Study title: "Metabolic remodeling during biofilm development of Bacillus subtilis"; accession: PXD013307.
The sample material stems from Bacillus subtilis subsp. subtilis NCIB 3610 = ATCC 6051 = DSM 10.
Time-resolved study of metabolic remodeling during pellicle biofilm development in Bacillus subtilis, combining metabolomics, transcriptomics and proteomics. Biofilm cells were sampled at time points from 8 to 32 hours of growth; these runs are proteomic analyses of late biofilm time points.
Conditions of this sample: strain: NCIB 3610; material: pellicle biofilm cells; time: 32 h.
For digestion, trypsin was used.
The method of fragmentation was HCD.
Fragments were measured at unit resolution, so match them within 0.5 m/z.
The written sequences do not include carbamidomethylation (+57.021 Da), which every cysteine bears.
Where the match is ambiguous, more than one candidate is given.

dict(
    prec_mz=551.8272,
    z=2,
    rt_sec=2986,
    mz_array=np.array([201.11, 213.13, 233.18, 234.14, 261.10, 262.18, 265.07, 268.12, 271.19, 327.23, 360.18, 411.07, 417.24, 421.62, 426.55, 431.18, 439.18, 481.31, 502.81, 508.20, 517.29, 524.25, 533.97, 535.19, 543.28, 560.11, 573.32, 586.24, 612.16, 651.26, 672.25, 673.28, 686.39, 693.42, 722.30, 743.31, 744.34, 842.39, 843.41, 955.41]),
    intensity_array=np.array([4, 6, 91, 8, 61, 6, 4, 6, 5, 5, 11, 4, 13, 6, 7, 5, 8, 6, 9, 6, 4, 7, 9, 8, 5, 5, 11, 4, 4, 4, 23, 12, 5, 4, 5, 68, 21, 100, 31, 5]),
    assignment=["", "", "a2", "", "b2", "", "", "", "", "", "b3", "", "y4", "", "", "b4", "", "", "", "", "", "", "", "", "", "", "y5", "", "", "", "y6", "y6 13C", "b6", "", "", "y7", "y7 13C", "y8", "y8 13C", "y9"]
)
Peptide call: FLVAVRPGLM - 99%
PTMs: none; Molecular formula: C52H87N13O11S; Calculated mass: 1101.6369 Da; Precursor error: +2.7 ppm; Backbone bonds with an ion: 6 of 9; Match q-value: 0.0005; Protein: Alkanesulfonate monooxygenase (ssuD, P40402); Position in protein: 72-81; Taxon: Bacillus subtilis; Residues whose order the peaks leave open: P7-M10